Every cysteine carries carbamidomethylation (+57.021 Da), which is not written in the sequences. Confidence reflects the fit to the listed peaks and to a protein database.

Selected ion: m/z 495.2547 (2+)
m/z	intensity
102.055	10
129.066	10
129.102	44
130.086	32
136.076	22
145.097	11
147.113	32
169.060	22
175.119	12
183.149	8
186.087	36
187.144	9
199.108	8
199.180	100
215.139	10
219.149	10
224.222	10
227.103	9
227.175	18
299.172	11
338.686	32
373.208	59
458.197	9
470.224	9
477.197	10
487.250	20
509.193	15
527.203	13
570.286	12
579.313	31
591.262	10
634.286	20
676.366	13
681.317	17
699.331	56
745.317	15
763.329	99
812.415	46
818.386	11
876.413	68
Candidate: ILEM[Oxidation]NPEK (prob. 99%)
PTMs: oxidation on M4
Monoisotopic mass: 988.4899 Da
Precursor mass error: +5.0 ppm
Cleavages seen: 6 of 7
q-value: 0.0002
From protein: Fe-S cluster assembly factor HCF101, chloroplastic (HCF101, Q6STH5)
Precursor neutral mass: 988.495 Da
Order not fixed by the main ion series: P6-E7
Identified fragments: imm(E) 102.06, y1-H2O 129.10, y1-NH3 130.09, y1 147.11, int(PE-CO) 199.11, a2 199.18, int(PE) 227.10, b2 227.18, y3 373.21, y4-NH3 470.22, y4 487.25, y5-CH4SO 570.29, y5 634.29, y6-CH4SO 699.33, y6-H2O 745.32, y6 763.33, y7-CH4SO 812.42, y7 876.41

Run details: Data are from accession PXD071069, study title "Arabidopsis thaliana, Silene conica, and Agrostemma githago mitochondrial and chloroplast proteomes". Sample details: organism: Arabidopsis thaliana; strain: Col-0; material: purified chloroplasts from rosette leaves; time: about 9 weeks after sowing; medium: potting mix, short day (10 h light); extract: PreOmics iST lysis, S-trap tryptic digest. Digestion of the proteins employed trypsin. Instrument: Q Exactive HF (fragmentation by HCD).